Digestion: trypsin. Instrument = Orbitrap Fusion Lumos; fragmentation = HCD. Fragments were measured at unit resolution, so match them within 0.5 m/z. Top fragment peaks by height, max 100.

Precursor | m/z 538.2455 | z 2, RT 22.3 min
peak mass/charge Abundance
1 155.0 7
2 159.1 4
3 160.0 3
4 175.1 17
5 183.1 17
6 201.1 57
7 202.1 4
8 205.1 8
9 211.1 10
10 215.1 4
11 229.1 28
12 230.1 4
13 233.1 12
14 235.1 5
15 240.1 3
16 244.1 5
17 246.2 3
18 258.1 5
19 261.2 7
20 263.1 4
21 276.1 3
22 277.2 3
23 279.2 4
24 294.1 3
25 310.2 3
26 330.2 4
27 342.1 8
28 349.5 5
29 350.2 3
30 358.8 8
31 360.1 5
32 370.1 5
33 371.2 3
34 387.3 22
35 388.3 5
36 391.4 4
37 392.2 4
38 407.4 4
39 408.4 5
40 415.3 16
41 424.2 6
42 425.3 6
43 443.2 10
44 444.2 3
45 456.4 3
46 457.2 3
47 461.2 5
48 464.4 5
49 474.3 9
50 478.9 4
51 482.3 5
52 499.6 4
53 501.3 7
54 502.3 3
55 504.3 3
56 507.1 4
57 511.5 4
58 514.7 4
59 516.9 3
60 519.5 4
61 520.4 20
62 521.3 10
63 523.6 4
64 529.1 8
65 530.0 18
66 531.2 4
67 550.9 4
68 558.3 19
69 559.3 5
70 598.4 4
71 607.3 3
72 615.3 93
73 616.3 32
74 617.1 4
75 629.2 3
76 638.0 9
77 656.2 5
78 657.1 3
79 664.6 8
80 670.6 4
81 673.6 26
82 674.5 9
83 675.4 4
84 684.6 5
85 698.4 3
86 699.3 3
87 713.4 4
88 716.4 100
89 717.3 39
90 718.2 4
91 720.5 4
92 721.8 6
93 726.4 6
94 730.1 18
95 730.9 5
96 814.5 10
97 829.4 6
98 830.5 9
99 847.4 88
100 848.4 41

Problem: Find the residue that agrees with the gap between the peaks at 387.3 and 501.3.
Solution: With a residue mass of 114.0, asparagine (N) matches the gap of 114.0.

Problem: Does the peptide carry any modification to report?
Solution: No modifications to list.

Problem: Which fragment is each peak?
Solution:
mz,ion
175.1,y1
387.3,y3
501.3,y4
558.3,y5
615.3,y6
716.4,y7
847.4,y8
229.1,b2
360.1,b3
461.2,b4
698.4,y7-H2O
699.3,y7-NH3
829.4,y8-H2O
415.3,y8-H2O^2+
211.1,b2-H2O
342.1,b3-H2O
443.2,b4-H2O
201.1,a2
529.1,parent-H2O^2+
388.3,y3 isotope
444.2,b4-H2O isotope
502.3,y4 isotope
559.3,y5 isotope
616.3,y6 isotope
717.3,y7 isotope
848.4,y8 isotope

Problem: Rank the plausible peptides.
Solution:
  EVMTGGNPDR (99%)

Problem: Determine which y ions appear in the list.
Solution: y1, y3, y4, y5, y6, y7 and y8.

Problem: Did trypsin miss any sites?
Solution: The peptide contains none.

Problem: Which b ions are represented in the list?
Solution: b2, b3 and b4.

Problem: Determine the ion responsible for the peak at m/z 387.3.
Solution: The ion y3 gives the peak at m/z 387.3; it corresponds to the last 3 residues (PDR), charge 1+.